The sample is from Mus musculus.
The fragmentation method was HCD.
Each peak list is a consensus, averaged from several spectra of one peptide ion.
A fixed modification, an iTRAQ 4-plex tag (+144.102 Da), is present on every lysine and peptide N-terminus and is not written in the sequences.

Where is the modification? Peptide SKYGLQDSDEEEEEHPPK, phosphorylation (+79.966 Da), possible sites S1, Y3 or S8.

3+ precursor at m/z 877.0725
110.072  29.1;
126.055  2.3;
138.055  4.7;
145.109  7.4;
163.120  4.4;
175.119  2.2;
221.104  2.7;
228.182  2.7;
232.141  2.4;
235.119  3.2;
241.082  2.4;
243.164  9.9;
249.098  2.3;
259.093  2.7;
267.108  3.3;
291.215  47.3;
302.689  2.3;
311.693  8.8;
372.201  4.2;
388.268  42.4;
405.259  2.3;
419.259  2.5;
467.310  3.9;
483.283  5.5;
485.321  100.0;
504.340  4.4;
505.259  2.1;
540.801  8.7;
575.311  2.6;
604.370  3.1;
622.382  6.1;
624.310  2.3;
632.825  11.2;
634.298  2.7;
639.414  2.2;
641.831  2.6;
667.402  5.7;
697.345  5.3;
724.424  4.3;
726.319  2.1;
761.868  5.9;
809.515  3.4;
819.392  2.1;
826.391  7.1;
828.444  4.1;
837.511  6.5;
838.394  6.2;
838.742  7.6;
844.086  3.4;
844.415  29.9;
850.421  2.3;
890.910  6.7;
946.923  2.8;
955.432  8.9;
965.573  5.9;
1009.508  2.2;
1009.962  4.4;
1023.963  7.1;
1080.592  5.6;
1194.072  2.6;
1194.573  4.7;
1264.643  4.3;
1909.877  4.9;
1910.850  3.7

Assigned site S8: SKYGLQDS(ph)DEEEEEHPPK. ion(s): b(7)++ at 540.801, b(5) at 837.511 and b(6) at 965.573 | fits: S8 | does not fit: Y3. Evidence: b(7)++ at 540.801, b(5) at 837.511 and b(6) at 965.573. Fits S8. Does not fit S1.

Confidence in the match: confident
Fragment assignments: y(1) (291.215) | y(2) (388.268) | y(3) (485.321) | y(3)++ (243.164) | y(4) (622.382) | y(4)++ (311.693) | y(7) (1009.508) | y(7)++ (505.259) | y(9)++ (634.298) | b(1) (232.141) | b(2) (504.340) | b(3) (667.402) | b(4) (724.424) | b(5) (837.511) | b(5)++ (419.259) | b(6) (965.573) | b(6)++ (483.283) | b(7) (1080.592) | b(7)++ (540.801) | y(3)-H2O (467.310) | y(4)-H2O (604.370) | y(11)-H3PO4++ (726.319) | b(8)-H3PO4++ (575.311) | b(9)-H3PO4 (1264.643) | b(9)-H3PO4++ (632.825) | b(10)-H3PO4++ (697.345) | b(11)-H3PO4++ (761.868) | b(12)-H3PO4++ (826.391) | b(13)-H3PO4++ (890.910) | b(14)-H3PO4 (1909.877) | b(14)-H3PO4++ (955.432) | b(15)-H3PO4++ (1023.963) | a(3) (639.414) | a(5) (809.515) | p-H3PO4+++ (844.415) | internal-HP (235.119) | internal-EE-H2O (241.082) | internal-EH-H2O (249.098) | internal-EE (259.093) | internal-EH (267.108) | Imm-H (110.072) | tag ion (145.109) | b(14)-H3PO4 isotope (1910.850)